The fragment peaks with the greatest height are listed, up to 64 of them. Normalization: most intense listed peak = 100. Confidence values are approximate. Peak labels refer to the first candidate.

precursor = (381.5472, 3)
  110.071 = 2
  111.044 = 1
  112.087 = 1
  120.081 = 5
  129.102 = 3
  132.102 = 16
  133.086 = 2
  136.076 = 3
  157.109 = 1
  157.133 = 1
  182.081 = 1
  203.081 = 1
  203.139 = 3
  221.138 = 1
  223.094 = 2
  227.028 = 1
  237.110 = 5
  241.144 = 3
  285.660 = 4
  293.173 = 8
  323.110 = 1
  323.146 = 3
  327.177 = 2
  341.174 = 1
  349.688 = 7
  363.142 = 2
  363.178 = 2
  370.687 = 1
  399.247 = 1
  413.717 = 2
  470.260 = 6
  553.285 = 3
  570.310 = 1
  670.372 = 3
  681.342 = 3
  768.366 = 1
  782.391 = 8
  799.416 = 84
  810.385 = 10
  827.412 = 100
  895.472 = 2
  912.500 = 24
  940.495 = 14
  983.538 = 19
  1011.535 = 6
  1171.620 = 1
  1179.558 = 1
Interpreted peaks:
| m/z | ion |
|---|---|
| 132.102 | y1 +L |
| 203.139 | y2 +A |
| 221.138 | b3 2+ +RQR |
| 570.310 | b4 +E |
| 285.660 | b4 2+ |
| 349.688 | b5 2+ +Q |
| 827.412 | b6 +E |
| 940.495 | b7 +I |
| 1011.535 | b8 +A |
| 553.285 | b4-NH3 |
| 681.342 | b5-NH3 |
| 341.174 | b5-NH3 2+ |
| 810.385 | b6-NH3 |
| 799.416 | a6 |
| 912.500 | a7 |
| 983.538 | a8 |
| 112.087 | R-NH3 immonium |
Match: RQREQEIAL
Match confidence: almost certain
PTMs: none
Calculated monoisotopic mass: 1141.6204 Da
Precursor mass error: -0.5 ppm
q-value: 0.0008
From protein: GRB10-interacting GYF protein 2 (GIGYF2, Q6Y7W6)
Position in protein: 796-804

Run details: Derived from Homo sapiens. These are peptides measured without any protease digest. Instrument | orbitrap.